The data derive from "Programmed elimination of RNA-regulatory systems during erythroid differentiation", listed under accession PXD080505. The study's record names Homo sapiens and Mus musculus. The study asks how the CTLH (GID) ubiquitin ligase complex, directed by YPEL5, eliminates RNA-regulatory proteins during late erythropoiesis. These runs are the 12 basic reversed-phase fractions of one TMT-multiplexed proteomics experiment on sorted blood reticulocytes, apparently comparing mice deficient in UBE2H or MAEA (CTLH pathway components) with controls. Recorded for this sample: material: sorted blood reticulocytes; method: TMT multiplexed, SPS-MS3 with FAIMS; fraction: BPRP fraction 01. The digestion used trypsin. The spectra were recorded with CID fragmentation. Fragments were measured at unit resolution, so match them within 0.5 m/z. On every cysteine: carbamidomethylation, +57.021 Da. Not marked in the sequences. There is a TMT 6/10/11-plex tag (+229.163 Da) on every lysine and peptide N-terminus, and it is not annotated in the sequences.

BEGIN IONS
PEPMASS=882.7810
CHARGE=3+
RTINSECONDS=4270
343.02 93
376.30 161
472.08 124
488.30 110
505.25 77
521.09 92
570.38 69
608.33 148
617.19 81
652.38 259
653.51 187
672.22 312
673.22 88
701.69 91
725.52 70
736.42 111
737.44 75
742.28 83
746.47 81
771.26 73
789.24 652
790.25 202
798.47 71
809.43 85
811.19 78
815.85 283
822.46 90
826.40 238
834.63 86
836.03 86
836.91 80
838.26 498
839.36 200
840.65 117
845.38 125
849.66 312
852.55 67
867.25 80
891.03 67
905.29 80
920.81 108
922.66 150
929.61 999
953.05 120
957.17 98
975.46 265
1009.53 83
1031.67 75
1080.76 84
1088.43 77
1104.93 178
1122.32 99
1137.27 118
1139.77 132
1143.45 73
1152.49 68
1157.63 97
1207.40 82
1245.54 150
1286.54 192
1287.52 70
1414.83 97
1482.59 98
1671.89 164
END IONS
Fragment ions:
ion	m/z
y1	376.30
y2	505.25
y3	652.38
y4	838.26
y5	975.46
y11 2+	845.38
y13 2+	929.61
y16 2+	1088.43
y17 2+	1152.49
b1	343.02
b2	472.08
b5	789.24
b9	1157.63
b10	1286.54
b11	1414.83
b13	1671.89
b14 2+	905.29
y9-H2O 2+	736.42
y17-H2O 2+	1143.45
b5-H2O	771.26
b9-H2O 2+	570.38
y5 2+ or y2-NH3	488.30
b5 isotope	790.25
y4 isotope	839.36
b10 isotope	1287.52
Rank 1: IEAMDPATVEQQEHWFEK, 0.99
Modifications: only the fixed ones
Elemental formula: C113[13C]8H182N26[15N]2O36S
Monoisotopic mass: 2645.3201 Da
Neutral mass: 2645.321 Da
Order not fixed by the main ion series: A3-D5, P6-A7, T8-V9, Q12-E13